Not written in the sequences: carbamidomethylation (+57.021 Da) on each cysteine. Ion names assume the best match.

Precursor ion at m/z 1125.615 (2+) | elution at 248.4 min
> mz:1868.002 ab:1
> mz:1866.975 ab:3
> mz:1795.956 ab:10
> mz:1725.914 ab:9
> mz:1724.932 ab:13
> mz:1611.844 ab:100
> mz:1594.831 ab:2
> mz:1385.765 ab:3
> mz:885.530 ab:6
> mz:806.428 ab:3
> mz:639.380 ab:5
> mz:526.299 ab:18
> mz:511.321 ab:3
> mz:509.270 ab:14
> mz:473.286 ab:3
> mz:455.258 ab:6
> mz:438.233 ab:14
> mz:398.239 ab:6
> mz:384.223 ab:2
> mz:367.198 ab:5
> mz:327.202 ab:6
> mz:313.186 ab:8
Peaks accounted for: 473.286 [y4]; 885.530 [y7]; 1385.765 [y12]; 1611.844 [y14]; 806.428 [y14++]; 1724.932 [y15]; 1795.956 [y16]; 313.186 [b3]; 384.223 [b4]; 455.258 [b5]; 526.299 [b6]; 639.380 [b7]; 1594.831 [y14-NH3]; 367.198 [b4-NH3]; 438.233 [b5-NH3]; 509.270 [b6-NH3]; 327.202 [internal ALAA]
Peptide: QALAAALPEGTLNDWLLGQIR
P(correct): 0.90
Other possibilities: none
Mods: none
Formula: C101H164N28O30
Cleavages seen: 8 of 20
Organism: Pseudomonas putida

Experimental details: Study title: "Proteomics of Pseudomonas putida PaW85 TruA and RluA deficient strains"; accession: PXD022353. Sampled organism(s): Pseudomonas putida KT2440. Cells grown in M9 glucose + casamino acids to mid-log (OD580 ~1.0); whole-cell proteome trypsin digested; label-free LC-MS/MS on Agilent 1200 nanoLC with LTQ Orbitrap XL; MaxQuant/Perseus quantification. Recorded for this sample: strain: PaW85 (KT2440 isogenic); material: whole cells; genotype: truA deletion; medium: M9 glucose + casamino acids; time: mid-log phase. The enzyme used for digestion was trypsin. The peptides were measured on LTQ Orbitrap XL.